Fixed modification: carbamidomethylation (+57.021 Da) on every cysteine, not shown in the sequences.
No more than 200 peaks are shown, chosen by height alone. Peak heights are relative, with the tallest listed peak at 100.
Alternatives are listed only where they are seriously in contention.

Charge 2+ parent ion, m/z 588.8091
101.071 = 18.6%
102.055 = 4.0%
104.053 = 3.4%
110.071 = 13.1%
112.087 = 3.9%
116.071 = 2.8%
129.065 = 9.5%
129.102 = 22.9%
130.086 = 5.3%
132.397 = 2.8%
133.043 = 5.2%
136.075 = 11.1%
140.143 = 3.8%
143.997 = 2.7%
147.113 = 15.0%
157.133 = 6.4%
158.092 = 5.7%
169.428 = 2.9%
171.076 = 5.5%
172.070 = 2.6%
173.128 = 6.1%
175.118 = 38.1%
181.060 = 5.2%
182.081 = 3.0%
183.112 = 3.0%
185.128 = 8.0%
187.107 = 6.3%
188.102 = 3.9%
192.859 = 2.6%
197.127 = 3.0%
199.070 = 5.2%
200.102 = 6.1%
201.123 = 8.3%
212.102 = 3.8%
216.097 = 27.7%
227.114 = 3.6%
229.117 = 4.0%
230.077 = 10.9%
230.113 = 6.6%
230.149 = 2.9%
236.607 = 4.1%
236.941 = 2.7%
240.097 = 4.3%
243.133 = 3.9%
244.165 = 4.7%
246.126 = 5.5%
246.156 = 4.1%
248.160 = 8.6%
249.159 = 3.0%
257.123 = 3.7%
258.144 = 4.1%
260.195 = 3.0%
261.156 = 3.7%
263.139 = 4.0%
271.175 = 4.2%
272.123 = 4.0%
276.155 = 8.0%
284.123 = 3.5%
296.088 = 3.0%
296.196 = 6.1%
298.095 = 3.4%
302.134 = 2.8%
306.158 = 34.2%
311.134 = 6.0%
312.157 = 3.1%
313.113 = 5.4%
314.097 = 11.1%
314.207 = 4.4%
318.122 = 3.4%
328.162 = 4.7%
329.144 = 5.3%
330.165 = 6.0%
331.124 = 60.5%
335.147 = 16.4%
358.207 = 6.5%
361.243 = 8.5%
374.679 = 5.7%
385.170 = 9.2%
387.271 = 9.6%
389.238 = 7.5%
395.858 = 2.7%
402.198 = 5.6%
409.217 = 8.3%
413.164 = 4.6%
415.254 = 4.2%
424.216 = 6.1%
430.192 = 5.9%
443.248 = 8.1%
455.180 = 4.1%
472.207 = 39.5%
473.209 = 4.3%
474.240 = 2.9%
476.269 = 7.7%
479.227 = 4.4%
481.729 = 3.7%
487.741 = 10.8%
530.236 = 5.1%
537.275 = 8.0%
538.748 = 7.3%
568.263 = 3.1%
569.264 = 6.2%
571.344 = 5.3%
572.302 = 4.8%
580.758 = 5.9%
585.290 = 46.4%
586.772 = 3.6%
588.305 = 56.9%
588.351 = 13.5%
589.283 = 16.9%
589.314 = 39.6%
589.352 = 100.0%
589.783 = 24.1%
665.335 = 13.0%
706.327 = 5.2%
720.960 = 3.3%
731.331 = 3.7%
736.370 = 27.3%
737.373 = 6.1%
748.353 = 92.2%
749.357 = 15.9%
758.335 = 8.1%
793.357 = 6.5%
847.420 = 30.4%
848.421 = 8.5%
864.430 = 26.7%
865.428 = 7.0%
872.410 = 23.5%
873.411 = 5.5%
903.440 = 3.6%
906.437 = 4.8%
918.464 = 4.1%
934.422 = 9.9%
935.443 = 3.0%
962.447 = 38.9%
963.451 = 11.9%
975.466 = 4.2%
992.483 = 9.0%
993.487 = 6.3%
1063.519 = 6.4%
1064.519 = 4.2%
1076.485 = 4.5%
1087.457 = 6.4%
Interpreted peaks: [(175.118, "y1+ +R"), (246.156, "y2+ +A"), (409.217, "y3+ +Y"), (537.275, "y4+ +Q"), (665.335, "y5+ +Q"), (736.370, "y6+ +A"), (864.430, "y7+ +Q"), (992.483, "y8+ +Q"), (1063.519, "y9+ +A"), (185.128, "b2+ +IA"), (158.092, "y1-NH3+"), (975.466, "y8-NH3+"), (424.216, "b4-NH3+"), (157.133, "a2+"), (101.071, "imm(Q)"), (112.087, "imm(R-NH3)"), (136.075, "imm(Y)"), (737.373, "y6+ iso1"), (865.428, "y7+ iso1"), (993.487, "y8+ iso1"), (1064.519, "y9+ iso1")]
Proposed peptide: IAQQAQQYAR (firm)
Formula: C50H81N17O16
Intensity explained: 15%
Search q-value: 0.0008
Precursor neutral mass: 1175.604 Da
Order not fixed by the main ion series: none
Likely co-fragmented peptide: TNDVYLHCR [z=2] - b2+ 216.097, b3+ 331.124, y2+ 335.147, b4+ 430.192, y3+ 472.207, y4+ 585.290, y5+ 748.353, y6+ 847.420, y7+ 962.447, y8+ 1076.485

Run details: Material from Actinia fragacea was analysed. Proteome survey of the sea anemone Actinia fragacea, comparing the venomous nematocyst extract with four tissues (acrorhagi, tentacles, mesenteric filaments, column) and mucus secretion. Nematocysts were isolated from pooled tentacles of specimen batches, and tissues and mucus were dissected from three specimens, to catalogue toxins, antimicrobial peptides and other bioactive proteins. enzyme=trypsin. The peptides were measured on Q Exactive HF.